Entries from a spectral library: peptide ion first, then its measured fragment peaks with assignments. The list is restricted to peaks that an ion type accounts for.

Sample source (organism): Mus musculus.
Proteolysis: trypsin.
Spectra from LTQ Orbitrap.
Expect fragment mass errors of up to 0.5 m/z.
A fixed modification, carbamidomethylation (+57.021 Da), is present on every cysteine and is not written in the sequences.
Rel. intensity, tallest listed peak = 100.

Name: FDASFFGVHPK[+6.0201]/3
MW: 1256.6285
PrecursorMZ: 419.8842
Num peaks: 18
235.15 9 a2
250.32 6 y2
263.18 19 b2
272.43 5 y5++
334.11 2 b3
345.75 9 y6++
410.53 12 y7-H2O++ or y7-NH3++
462.64 9 y8++
486.21 4 y4
498.30 100 y9++
504.79 4 b9++
543.28 27 y5
544.28 3 y5 13C
555.85 40 y10++
568.05 10 b5
569.08 3 b5 13C
690.27 4 y6
691.35 2 y6 13C
Match probability: 99%

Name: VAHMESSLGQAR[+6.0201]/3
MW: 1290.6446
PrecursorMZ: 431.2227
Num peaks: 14
181.25 2 y1
252.26 3 y2
275.72 14 y5++ or b5-H2O++
371.62 4 b7++
380.22 12 y3
419.18 100 y4-H2O or b8-H2O++
437.24 17 y4
438.21 2 y4 13C
520.85 3 b10++
550.43 10 y5
568.21 3 b5
655.40 5 b6
742.24 16 b7
855.41 3 b8
Match probability: 99%

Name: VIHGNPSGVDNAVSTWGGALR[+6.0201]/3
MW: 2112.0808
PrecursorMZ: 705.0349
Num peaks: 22
422.34 18 y4
479.27 58 y5
493.27 21 a5
572.44 19 b12-H2O++
581.18 66 b12++
621.85 32 b13-H2O++
630.79 100 b13++
665.46 62 y6
666.57 17 y6 13C
674.38 24 b14++
724.84 21 b15++
766.32 21 y7
808.91 50 b16-H2O++
837.58 15 b17-H2O++
846.31 39 b17++
853.21 93 y8
861.34 10 b9
910.49 38 b19++
952.40 31 y9
957.97 17 b20-H2O++
966.90 25 b20++
1161.38 7 b12
Match probability: 99%

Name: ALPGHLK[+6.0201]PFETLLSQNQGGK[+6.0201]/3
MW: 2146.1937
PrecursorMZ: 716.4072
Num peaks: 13
509.30 23 y5
589.38 9 b6
620.30 100 y6-NH3
637.12 22 y6
655.84 94 b12++
707.35 43 y7-NH3
724.35 19 y7
819.99 23 b15++
837.36 67 y8
905.13 12 y16++
981.92 40 y18++
997.91 18 b19++
1051.61 7 y10
Match probability: 99%